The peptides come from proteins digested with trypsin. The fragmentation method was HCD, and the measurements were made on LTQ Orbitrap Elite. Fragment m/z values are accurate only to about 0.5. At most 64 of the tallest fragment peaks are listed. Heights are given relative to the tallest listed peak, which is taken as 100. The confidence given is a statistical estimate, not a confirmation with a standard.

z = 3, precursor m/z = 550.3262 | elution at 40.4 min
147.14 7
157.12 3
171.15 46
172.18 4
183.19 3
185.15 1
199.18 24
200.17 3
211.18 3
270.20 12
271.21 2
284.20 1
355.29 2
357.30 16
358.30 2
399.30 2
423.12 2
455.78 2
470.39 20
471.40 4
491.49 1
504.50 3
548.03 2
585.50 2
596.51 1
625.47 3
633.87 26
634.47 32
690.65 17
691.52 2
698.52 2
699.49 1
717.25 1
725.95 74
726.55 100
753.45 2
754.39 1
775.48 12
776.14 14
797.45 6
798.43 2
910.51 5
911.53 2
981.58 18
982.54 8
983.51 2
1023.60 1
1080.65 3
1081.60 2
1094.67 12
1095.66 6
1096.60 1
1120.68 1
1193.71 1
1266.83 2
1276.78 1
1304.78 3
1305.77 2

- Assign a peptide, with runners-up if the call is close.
  VVALPAREDIDLPIK (confidence 99%)

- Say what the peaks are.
    147.14 y1+
  171.15 a2+
  199.18 b2+
  270.20 b3+
  357.30 y3+
  358.30 y3+ isotope
  423.12 y11+++
  470.39 y4+
  471.40 y4+ isotope
  633.87 y11++
  690.65 y12++
  698.52 y6+
  699.49 y6+ isotope
  725.95 y13++
  775.48 y14++
  1080.65 y9-H2O+
  1081.60 y9-H2O+ isotope
  1266.83 y11+

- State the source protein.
  Small ribosomal subunit protein uS4 (rpsD, B8I807, Ruminiclostridium cellulolyticum), residues 184 to 198.

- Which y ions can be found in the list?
  y1, y3, y4, y6, y11, y12, y13 and y14.

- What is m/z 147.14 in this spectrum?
  Peak m/z 147.14 -> y1+: the last residue (K), charge 1+.